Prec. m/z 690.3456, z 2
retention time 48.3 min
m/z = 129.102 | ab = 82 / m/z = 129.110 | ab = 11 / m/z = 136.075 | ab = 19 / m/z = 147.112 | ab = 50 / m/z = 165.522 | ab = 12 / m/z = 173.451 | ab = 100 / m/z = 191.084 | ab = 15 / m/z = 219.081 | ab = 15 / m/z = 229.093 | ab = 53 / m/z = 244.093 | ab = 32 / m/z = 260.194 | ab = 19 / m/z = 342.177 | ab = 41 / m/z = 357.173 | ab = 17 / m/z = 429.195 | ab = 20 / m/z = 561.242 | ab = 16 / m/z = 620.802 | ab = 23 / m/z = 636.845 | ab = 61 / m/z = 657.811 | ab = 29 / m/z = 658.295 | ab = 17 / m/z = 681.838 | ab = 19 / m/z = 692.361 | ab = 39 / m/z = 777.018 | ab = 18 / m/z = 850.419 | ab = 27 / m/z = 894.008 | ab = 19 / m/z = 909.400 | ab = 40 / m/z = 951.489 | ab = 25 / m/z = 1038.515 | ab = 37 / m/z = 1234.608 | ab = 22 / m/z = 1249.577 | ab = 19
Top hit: NNLSTGTPVTM(ox)TK - 0.99
Mods: oxidation on M11 | Elemental formula: C56H98N16O22S | Calculated monoisotopic mass: 1378.6762 Da | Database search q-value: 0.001 | Protein match: Efflux RND transporter periplasmic adaptor subunit (WMQ36_04645, A0ABV1D1I5) | Position in protein: 215-227
Peak labels:
129.102	y1-18
229.093	b2
147.112	y1
342.177	b3
692.361	y6
1038.515	y10
850.419	y8
951.489	y9
681.838	precursor-17^2
357.173	internal TGTP

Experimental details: Sample conditions: material: cell lysate; treatment: vehicle (DMSO); time: 4 h. Cleaved with trypsin. Spectrometer: Orbitrap Fusion.